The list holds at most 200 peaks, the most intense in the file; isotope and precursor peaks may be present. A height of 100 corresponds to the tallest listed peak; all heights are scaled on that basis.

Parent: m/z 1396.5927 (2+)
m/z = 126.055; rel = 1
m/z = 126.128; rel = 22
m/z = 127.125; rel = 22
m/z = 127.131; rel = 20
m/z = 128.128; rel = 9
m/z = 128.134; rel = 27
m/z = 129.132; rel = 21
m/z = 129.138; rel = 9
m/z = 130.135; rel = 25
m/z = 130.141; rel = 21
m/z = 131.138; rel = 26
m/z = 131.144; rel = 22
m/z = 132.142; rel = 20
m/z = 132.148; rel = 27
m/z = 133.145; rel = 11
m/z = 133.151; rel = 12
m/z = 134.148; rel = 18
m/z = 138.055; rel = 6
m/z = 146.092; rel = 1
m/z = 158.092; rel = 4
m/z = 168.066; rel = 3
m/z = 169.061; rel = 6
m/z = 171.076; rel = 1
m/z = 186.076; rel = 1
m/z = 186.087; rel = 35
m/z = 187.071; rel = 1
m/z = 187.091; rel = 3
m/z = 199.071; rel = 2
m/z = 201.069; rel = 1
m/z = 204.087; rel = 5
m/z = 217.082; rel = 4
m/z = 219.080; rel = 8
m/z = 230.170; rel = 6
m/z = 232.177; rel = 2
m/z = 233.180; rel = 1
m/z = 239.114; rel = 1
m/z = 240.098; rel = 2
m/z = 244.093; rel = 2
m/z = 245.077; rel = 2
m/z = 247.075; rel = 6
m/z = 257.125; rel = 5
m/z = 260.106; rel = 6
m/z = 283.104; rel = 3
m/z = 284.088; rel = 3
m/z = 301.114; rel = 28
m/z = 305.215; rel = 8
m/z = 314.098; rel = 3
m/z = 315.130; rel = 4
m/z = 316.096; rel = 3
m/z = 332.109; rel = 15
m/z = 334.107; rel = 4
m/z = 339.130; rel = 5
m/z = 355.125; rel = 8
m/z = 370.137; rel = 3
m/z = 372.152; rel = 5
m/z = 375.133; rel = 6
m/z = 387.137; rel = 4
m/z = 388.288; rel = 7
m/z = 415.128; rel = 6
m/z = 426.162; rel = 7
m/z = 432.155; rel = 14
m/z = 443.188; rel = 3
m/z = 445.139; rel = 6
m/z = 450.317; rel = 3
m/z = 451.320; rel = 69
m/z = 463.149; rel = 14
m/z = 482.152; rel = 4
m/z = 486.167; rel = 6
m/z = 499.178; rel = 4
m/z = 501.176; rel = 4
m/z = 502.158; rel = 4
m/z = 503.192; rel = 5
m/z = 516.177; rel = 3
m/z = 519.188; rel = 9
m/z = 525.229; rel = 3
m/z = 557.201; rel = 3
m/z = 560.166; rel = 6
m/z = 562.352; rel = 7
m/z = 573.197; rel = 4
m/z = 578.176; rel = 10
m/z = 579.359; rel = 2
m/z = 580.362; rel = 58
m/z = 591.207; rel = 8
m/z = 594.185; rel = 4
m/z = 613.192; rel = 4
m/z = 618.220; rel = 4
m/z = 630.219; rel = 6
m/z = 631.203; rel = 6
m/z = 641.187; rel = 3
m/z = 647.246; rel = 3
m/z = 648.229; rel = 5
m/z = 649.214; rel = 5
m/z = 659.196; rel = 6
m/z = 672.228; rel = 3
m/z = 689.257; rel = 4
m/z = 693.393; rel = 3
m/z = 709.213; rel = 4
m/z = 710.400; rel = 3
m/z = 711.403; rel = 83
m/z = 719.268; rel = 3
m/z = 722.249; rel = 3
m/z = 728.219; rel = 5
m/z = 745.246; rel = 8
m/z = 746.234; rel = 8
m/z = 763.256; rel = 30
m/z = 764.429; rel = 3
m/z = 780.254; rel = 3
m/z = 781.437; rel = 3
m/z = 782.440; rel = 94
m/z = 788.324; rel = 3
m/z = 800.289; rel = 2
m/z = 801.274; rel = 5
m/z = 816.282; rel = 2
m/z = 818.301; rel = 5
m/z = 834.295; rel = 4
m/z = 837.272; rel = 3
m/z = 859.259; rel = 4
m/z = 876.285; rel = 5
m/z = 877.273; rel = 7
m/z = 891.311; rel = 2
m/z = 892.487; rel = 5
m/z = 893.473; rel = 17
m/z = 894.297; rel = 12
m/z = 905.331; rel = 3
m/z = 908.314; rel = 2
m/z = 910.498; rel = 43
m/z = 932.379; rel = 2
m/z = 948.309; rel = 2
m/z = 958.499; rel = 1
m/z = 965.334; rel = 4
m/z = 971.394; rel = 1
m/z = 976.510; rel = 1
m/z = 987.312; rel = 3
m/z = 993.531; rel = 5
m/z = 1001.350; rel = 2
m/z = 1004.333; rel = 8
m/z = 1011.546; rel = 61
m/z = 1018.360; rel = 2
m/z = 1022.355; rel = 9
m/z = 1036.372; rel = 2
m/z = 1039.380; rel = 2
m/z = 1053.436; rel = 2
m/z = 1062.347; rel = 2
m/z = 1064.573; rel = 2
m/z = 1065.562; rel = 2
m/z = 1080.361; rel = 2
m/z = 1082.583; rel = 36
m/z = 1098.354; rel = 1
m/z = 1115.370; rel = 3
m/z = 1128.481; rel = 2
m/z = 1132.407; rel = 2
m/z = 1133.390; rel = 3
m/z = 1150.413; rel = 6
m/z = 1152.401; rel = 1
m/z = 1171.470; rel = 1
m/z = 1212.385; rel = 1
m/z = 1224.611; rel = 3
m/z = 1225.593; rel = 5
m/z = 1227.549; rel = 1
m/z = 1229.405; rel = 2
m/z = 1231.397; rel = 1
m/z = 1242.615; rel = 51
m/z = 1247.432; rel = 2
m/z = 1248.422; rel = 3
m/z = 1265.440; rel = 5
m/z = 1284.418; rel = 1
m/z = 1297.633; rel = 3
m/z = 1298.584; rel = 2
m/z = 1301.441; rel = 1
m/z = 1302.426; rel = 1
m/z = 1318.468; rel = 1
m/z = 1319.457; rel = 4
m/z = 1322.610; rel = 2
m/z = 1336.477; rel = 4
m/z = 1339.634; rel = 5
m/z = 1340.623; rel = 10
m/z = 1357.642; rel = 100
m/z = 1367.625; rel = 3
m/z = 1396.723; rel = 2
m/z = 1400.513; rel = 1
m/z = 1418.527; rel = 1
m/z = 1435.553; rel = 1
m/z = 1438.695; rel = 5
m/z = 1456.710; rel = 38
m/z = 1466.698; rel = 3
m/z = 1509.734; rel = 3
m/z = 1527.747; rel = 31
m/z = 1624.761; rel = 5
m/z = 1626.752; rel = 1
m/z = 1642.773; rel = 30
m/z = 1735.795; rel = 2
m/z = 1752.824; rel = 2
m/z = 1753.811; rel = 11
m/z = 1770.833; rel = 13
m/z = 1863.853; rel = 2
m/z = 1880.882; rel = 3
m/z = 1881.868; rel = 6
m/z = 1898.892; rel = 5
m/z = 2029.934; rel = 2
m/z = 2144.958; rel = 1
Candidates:
1. NADMSEDMQQDAVDC(cam)ATQAMEK(tmtpro) (0.99)
Calculated mass: 2791.1730 Da
Precursor error: -0.8 ppm
Matched intensity: 83%
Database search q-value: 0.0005
Observed mass: 2791.171 Da
Order taken from the database: N1-A2
Fragment annotation:
- 451.320: y1
- 580.362: y2
- 711.403: y3
- 782.440: y4
- 910.498: y5
- 1011.546: y6
- 1082.583: y7
- 1242.615: y8
- 1357.642: y9
- 1456.710: y10
- 1527.747: y11
- 1642.773: y12
- 1770.833: y13
- 1898.892: y14
- 2029.934: y15
- 2144.958: y16
- 186.087: b2
- 301.114: b3
- 432.155: b4
- 519.188: b5
- 648.229: b6
- 763.256: b7
- 894.297: b8
- 1022.355: b9
- 1150.413: b10
- 1265.440: b11
- 1336.477: b12
- 1435.553: b13
- 562.352: y2-H2O
- 693.393: y3-H2O
- 764.429: y4-H2O
- 892.487: y5-H2O
- 893.473: y5-NH3
- 993.531: y6-H2O
- 1064.573: y7-H2O
- 1065.562: y7-NH3
- 1224.611: y8-H2O
- 1225.593: y8-NH3
- 1339.634: y9-H2O
- 1340.623: y9-NH3
- 1438.695: y10-H2O
- 1509.734: y11-H2O
- 1624.761: y12-H2O
- 1752.824: y13-H2O
- 1753.811: y13-NH3
- 1880.882: y14-H2O
- 1881.868: y14-NH3
- 169.061: b2-NH3
- 283.104: b3-H2O
- 284.088: b3-NH3
- 415.128: b4-NH3
- 501.176: b5-H2O
- 502.158: b5-NH3
- 630.219: b6-H2O
- 631.203: b6-NH3
- 745.246: b7-H2O
- 746.234: b7-NH3
- 876.285: b8-H2O
- 877.273: b8-NH3
- 1132.407: b10-H2O
- 1133.390: b10-NH3
- 1247.432: b11-H2O
- 1248.422: b11-NH3
- 1318.468: b12-H2O
- 1319.457: b12-NH3
- 1418.527: b13-NH3
- 158.092: a2
- 187.071: internal-AD
- 199.071: internal-SE-H2O
- 201.069: internal-MS-H2O
- 217.082: internal-SE
- 219.080: internal-MS
- 244.093: internal-QD
- 245.077: internal-ED
- 247.075: internal-DM
- 257.125: internal-QQ
- 260.106: internal-MQ
- 314.098: internal-SED-H2O
- 315.130: internal-QDA
- 316.096: internal-DMS-H2O
- 332.109: internal-SED
- 334.107: internal-DMS
- 372.152: internal-QQD
- 375.133: internal-DMQ
- 443.188: internal-QQDA
- 463.149: internal-DMSE
- 503.192: internal-DMQQ
- 305.215: intact tag
- 126.128: tag reporter
- 127.125: tag reporter
- 127.131: tag reporter
- 128.128: tag reporter
- 128.134: tag reporter
- 129.132: tag reporter
- 129.138: tag reporter
- 130.135: tag reporter
- 130.141: tag reporter
- 131.138: tag reporter
- 131.144: tag reporter
- 132.142: tag reporter
- 132.148: tag reporter
- 133.145: tag reporter
- 133.151: tag reporter
- 134.148: tag reporter
- 187.091: b2 iso1

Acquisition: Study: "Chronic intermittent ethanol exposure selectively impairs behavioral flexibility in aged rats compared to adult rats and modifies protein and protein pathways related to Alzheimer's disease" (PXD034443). Sample source (organism): Rattus norvegicus. Conditions of this sample: material: hippocampus; time: young adult (8 weeks old at start); tmt mix: ethanol gavage and water gavage rats; fraction: 1. Enzymatic digestion was performed using trypsin. Instrument used: Q Exactive HF.